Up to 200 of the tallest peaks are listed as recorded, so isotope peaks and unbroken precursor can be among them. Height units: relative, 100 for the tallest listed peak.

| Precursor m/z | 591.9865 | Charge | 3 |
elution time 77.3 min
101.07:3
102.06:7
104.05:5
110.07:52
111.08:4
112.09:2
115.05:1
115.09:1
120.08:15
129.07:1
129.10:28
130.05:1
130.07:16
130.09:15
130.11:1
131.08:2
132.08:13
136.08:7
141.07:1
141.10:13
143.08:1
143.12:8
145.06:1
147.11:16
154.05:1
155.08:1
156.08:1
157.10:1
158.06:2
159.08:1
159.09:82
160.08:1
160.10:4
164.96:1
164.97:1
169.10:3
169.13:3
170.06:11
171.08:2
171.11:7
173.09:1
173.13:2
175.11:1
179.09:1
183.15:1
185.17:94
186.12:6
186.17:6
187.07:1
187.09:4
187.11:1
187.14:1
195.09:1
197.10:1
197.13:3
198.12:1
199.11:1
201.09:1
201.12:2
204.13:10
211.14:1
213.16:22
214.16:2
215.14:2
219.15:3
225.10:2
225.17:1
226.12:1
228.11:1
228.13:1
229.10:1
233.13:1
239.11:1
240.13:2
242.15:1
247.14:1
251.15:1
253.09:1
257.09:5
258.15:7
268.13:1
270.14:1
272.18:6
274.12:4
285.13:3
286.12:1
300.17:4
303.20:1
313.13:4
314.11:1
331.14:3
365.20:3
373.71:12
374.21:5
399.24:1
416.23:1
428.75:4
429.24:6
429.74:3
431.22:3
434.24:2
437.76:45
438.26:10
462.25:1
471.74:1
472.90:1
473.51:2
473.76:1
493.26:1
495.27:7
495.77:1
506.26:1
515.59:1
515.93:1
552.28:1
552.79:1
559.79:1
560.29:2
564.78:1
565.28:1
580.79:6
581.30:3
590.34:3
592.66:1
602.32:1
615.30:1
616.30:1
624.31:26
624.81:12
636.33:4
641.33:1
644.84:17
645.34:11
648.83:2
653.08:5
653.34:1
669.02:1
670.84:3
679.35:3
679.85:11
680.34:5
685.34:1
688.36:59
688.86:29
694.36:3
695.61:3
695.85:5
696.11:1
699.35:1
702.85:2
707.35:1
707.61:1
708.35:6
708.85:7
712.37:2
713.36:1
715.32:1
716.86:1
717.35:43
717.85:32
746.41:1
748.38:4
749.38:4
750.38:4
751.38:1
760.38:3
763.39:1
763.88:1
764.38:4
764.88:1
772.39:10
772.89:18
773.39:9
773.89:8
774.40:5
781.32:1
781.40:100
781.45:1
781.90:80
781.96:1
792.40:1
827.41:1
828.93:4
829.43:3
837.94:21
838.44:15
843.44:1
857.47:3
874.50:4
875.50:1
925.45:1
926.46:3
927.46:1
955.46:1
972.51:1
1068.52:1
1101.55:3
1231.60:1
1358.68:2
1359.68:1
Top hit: VLWSGLEDQRRMVGK (confident)
Mods: none
Calculated mass: 1772.9356 Da
Precursor mass error: +1.2 ppm
Backbone bonds with an ion: 12 of 14
Source protein: Integrin alpha-3 (Itga3, Q62470)
Observed mass: 1772.938 Da
Explained peaks: y13 2+ = 781.40, a2 = 185.17, imm. W = 159.09, y13 2+ 13C = 781.90, y12 2+ = 688.36, y7 2+ = 437.76, y12 2+ 13C = 688.86, y1-H2O = 129.10, b2 = 213.16, y14 2+ = 837.94, y13-NH3 2+ = 772.89, y11 2+ = 644.84, y1 = 147.11, y14 2+ 13C = 838.44, y1-NH3 = 130.09, y12-NH3 2+ = 679.85, y11 2+ 13C = 645.34, y2 = 204.13, y13-H2O 2+ = 772.39, y7 2+ 13C = 438.26, y13-NH3 2+ 13C = 773.39, y13-NH3 2+ 13C2 = 773.89, internal GL-CO = 143.12, y8 2+ = 495.27, internal SGL = 258.15, imm. E = 102.06, internal GL = 171.11, internal LW-CO = 272.18, y7-NH3 2+ = 429.24, a2 13C = 186.17, y2-H2O = 186.12, y13-NH3 2+ 13C3 = 774.40, imm. M = 104.05, y12-NH3 2+ 13C = 680.34, y14-H2O 2+ = 828.93, imm. W 13C = 160.10, internal WSG-H2O = 313.13, y7 = 874.50, internal LW = 300.17, internal WS = 274.12, y11-NH3 2+ = 636.33, y5 = 590.34, y7-NH3 = 857.47, y14-H2O 2+ 13C = 829.43, y12-H2O 2+ = 679.35, y7-NH3 2+ 13C = 429.74, imm. Q = 101.07, internal WSG = 331.14, y9-NH3 = 1101.55, internal SGL-H2O = 240.13, y9 2+ 13C = 560.29, imm. R-NH3 = 112.09, b2 13C = 214.16, y12-NH3 = 1358.68, y4 = 434.24, b3 = 399.24, y9 2+ = 559.79, y8-NH3 = 972.51, internal VG = 157.10, y8 2+ 13C = 495.77, y3 = 303.20, y12-NH3 13C = 1359.68, y2-NH3 = 187.11, y7 13C = 875.50, internal SG = 145.06

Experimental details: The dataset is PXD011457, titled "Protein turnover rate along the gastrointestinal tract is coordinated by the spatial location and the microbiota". The sample was taken from Mus musculus. The sample: fraction: SAX fraction pH 11. Enzyme: trypsin. Fragmentation by HCD.